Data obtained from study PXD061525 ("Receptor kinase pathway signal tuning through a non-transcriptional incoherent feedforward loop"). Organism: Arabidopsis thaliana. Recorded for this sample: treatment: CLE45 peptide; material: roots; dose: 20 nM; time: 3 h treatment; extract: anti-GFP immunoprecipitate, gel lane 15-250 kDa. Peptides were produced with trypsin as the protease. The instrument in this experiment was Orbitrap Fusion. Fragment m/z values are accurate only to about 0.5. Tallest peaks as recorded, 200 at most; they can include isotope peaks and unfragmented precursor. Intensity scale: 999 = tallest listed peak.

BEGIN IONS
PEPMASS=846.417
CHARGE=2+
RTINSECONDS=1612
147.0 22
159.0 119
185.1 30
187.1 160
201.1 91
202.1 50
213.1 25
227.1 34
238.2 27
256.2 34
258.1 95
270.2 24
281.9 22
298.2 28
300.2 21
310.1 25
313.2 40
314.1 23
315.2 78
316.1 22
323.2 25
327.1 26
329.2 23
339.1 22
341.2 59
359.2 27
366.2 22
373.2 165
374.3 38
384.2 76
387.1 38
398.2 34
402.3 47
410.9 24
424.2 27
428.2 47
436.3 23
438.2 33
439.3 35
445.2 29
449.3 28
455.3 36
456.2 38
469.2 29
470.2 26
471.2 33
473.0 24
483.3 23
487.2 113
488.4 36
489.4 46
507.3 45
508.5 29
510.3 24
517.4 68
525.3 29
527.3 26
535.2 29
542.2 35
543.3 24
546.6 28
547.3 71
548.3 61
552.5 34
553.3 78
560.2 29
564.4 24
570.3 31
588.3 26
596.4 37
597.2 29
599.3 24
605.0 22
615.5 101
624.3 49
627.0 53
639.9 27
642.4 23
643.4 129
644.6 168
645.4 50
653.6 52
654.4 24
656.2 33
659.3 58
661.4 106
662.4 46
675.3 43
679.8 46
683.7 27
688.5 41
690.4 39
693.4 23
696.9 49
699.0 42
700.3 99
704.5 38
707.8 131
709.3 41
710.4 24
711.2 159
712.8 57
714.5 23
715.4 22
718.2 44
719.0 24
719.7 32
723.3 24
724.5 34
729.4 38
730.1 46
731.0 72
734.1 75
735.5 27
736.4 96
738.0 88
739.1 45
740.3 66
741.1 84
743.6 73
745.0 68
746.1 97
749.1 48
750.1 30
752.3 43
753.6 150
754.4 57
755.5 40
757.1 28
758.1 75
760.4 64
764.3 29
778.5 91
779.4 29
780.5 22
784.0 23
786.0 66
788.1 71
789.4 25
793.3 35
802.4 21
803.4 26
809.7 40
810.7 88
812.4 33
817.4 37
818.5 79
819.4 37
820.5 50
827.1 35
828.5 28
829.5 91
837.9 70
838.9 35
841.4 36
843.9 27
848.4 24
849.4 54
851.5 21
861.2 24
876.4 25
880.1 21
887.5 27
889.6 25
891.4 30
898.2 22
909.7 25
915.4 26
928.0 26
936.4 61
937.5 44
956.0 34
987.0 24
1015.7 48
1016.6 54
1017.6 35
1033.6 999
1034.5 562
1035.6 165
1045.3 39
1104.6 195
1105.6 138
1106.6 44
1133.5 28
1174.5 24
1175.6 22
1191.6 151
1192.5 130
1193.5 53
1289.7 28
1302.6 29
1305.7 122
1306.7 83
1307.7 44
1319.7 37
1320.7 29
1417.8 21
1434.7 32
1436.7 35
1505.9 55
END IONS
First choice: SVAENSAPSAYKNPEK (confidence 0.99)
Modified residues: none; Chemical formula: C72H114N20O27; Matched intensity: 36%; Bonds covered: 11 of 15; Measured neutral mass: 1690.819 Da; Residues whose order the peaks leave open: S1-V2, P8-S9, P14-K16
Assigned peaks:
- y3, 373.2
- y4, 487.2
- y5, 615.5
- y6, 778.5
- y7, 849.4
- y9, 1033.6
- y10, 1104.6
- y11, 1191.6
- y12, 1305.7
- y13, 1434.7
- y14++, 753.6
- b2, 187.1
- b3, 258.1
- b4, 387.1
- b6, 588.3
- b7, 659.3
- b13, 1319.7
- y6-H2O, 760.4
- y9-NH3, 1016.6
- y12-H2O++, 644.6
- b5-H2O, 483.3
- b6-H2O, 570.3
- b7-NH3, 642.4
- b13-NH3, 1302.6
- y3 isotope, 374.3
- y4 isotope, 488.4
- y6 isotope, 779.4
- y9-NH3 isotope, 1017.6
- y9 isotope, 1034.5
- y10 isotope, 1105.6
- y11 isotope, 1192.5
- y12 isotope, 1306.7
- b13 isotope, 1320.7